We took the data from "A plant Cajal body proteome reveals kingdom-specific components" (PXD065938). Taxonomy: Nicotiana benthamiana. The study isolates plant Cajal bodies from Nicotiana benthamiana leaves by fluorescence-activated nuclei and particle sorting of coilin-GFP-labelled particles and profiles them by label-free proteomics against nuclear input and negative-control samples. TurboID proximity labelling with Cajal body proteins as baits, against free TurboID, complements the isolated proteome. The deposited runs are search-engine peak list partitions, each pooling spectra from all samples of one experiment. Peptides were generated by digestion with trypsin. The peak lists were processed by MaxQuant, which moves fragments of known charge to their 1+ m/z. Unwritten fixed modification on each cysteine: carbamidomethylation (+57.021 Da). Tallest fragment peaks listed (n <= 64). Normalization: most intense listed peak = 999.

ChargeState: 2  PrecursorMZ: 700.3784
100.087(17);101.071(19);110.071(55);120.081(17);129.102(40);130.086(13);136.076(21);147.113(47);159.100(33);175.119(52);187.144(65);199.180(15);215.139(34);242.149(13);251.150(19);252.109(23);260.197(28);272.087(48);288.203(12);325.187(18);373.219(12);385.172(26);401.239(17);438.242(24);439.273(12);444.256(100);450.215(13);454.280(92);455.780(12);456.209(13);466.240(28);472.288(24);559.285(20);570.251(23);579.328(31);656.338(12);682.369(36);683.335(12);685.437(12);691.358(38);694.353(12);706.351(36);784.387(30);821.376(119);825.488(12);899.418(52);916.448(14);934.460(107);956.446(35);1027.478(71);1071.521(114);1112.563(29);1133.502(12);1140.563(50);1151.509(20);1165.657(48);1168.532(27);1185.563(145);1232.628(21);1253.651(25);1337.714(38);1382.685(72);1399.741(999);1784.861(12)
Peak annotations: 147.113 y1 +K; 260.197 y2 +L; 656.338 b6; 784.387 b7 +Q; 899.418 b8 +D; 450.215 b8 2+; 1027.478 b9 +Q; 1140.563 b10 +L; 1253.651 b11 +L; 129.102 y1-H2O; 130.086 y1-NH3; 1112.563 a10; 101.071 immonium Q
Match: GREEALQDQLLK
Posterior probability: 0.90
Modifications: none; Calculated monoisotopic mass: 1398.7467 Da; Error: -3.2 ppm; Observed mass: 1398.742 Da; Order not shown by the fragments: G1-L6